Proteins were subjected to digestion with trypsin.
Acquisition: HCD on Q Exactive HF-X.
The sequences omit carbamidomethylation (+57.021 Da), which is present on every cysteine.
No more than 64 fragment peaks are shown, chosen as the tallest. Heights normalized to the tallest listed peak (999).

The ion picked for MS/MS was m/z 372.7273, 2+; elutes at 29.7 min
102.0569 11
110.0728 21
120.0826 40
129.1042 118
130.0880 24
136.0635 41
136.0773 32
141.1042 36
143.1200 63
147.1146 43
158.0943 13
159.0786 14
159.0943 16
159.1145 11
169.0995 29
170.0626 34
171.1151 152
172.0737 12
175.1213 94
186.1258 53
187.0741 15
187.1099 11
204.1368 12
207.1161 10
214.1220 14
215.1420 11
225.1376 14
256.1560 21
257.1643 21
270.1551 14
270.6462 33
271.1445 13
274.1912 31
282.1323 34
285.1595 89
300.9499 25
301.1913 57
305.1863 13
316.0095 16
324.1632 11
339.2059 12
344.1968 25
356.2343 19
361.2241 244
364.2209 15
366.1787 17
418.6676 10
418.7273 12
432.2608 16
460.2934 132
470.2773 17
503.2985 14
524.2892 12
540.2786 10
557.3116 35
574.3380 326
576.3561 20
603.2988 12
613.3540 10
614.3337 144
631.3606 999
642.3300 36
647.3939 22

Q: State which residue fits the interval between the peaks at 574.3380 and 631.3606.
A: The residue mass of glycine (G) is 57.0215, which matches the gap of 57.0226.

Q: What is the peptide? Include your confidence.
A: IGNVSVR, 99%

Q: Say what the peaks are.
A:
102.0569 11 none
110.0728 21 none
120.0826 40 none
129.1042 118 none
130.0880 24 none
136.0635 41 none
136.0773 32 none
141.1042 36 none
143.1200 63 a2
147.1146 43 none
158.0943 13 y1-NH3
159.0786 14 none
159.0943 16 none
159.1145 11 int(VS-CO)
169.0995 29 int(VS-H2O)
170.0626 34 none
171.1151 152 b2
172.0737 12 int(GN)
175.1213 94 y1
186.1258 53 int(NV-CO)
187.0741 15 none
187.1099 11 int(VS)
204.1368 12 none
207.1161 10 none
214.1220 14 int(NV)
215.1420 11 none
225.1376 14 none
256.1560 21 none
257.1643 21 a3
270.1551 14 none
270.6462 33 none
271.1445 13 int(GNV)
274.1912 31 y2
282.1323 34 none
285.1595 89 b3
300.9499 25 none
301.1913 57 none
305.1863 13 none
316.0095 16 none
324.1632 11 none
339.2059 12 none
344.1968 25 y3-NH3
356.2343 19 none
361.2241 244 y3
364.2209 15 none
366.1787 17 none
418.6676 10 none
418.7273 12 none
432.2608 16 none
460.2934 132 y4
470.2773 17 none
503.2985 14 none
524.2892 12 none
540.2786 10 none
557.3116 35 y5-NH3
574.3380 326 y5
576.3561 20 none
603.2988 12 none
613.3540 10 y6-H2O
614.3337 144 y6-NH3
631.3606 999 y6
642.3300 36 none
647.3939 22 none

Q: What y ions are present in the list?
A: y1, y2, y3, y4, y5 and y6.

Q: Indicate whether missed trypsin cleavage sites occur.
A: Missed cleavages: none.

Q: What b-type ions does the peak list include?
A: b2 and b3.

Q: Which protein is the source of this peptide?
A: RNA-binding protein (RAK27_15945, A0AAW9JZS2, Carnobacterium maltaromaticum), residues 150 to 156.